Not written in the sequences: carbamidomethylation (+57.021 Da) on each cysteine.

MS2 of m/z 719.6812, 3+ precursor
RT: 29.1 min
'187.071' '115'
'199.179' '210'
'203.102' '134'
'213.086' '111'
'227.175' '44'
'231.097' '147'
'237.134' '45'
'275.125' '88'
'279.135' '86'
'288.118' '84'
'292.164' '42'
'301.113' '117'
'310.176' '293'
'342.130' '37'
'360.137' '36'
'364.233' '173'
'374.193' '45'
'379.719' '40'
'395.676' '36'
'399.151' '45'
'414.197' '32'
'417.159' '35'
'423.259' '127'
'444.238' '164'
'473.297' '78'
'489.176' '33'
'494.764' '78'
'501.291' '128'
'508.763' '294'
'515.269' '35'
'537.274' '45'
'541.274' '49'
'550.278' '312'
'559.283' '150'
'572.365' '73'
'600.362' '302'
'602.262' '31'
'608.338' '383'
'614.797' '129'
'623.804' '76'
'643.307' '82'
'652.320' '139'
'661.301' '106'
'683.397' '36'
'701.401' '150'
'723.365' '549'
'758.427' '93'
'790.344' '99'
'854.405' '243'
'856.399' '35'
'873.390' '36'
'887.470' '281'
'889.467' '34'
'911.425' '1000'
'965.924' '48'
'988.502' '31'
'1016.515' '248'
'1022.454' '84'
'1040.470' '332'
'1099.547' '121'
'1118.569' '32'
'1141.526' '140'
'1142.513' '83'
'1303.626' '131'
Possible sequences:
1. IIHHVTGEETEGMDGQIYK 0.99
Molecular formula: C93H145N25O32S | Error: +0.4 ppm | Matched intensity: 90% | Protein match: HEAT repeat-containing protein 1 (HEATR1, Q9H583) | Organism: Homo sapiens | Neutral mass: 2156.022 Da
Ions assigned:
187.07  GE internal
199.18  a2+
203.10  ET-CO internal
213.09  ET-H2O internal
227.18  b2+
231.10  ET internal
237.13  HV internal
275.13  HH internal
288.12  TGE internal
292.16  y2-H2O+
301.11  DGQ internal
310.18  y2+
342.13  EET-H2O internal
360.14  EET internal
364.23  b3+
374.19  HHV internal
379.72  b7++
414.20  DGQI internal
417.16  TGEE internal
423.26  y3+
444.24  b8++
473.30  a4+
501.29  b4+
508.76  b9++
550.28  b10-H2O++
559.28  b10++
572.37  a5+
600.36  b5+
608.34  y5+
614.80  b11-H2O++
623.80  b11++
643.31  b12-H2O++
652.32  b12++
683.40  b6-H2O+
701.40  b6+
723.37  y6+
758.43  b7+
854.41  y7+
887.47  b8+
911.43  y8+
965.92  y17++
1016.52  b9+
1022.45  y9-H2O+
1040.47  y9+
1099.55  b10-H2O+
1141.53  y10+
1303.63  b12+

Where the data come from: Material from Homo sapiens was analysed. Experimental condition: strain: K562; treatment: none (nuclear proteome); extract: nuclear extract, FASP digest; method: label-free, SAX fractionation; fraction: SAX pH 4. Dissociation method: HCD.